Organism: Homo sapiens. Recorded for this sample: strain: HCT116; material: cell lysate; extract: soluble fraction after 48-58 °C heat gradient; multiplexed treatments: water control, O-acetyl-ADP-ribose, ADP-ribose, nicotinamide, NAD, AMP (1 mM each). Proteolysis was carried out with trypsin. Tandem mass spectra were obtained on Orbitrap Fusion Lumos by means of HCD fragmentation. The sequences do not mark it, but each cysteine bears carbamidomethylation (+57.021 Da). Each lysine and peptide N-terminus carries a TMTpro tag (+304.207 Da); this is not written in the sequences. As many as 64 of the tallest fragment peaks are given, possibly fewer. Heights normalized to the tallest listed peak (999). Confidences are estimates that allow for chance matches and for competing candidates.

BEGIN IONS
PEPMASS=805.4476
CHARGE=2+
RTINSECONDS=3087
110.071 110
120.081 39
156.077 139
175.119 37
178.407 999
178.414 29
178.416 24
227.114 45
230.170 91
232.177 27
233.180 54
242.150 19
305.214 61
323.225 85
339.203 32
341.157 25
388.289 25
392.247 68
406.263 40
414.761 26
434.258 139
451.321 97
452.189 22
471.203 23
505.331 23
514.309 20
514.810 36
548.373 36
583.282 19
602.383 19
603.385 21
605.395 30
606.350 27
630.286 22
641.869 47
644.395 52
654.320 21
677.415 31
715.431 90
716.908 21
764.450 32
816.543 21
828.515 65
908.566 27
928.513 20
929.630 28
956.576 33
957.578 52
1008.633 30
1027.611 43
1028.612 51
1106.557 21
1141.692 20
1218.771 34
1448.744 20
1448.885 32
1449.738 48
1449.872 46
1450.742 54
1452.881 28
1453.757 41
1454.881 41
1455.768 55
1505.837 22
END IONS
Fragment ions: 110.071 -> Imm-H; 156.077 -> y1; 227.114 -> y2; 305.214 -> cleaved tag; 341.157 -> y3; 406.263 -> a1; 434.258 -> b1; 452.189 -> y4-H2O; 583.282 -> y5; 644.395 -> b3; 654.320 -> y6; 715.431 -> b4; 828.515 -> b5; 956.576 -> b6; 1027.611 -> b7; 1028.612 -> b7+i
Best hit: EPIALQAIENAH
Probability: 0.99
Monoisotopic mass: 1608.8796 Da; Precursor mass error: +0.6 ppm; Cleavages seen: 9 of 11; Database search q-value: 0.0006; Protein: Iron-responsive element-binding protein 2 (IREB2, P48200); Protein's organism: Homo sapiens; Measured neutral mass: 1608.881 Da; Residues whose order the peaks leave open: P2-I3, I8-E9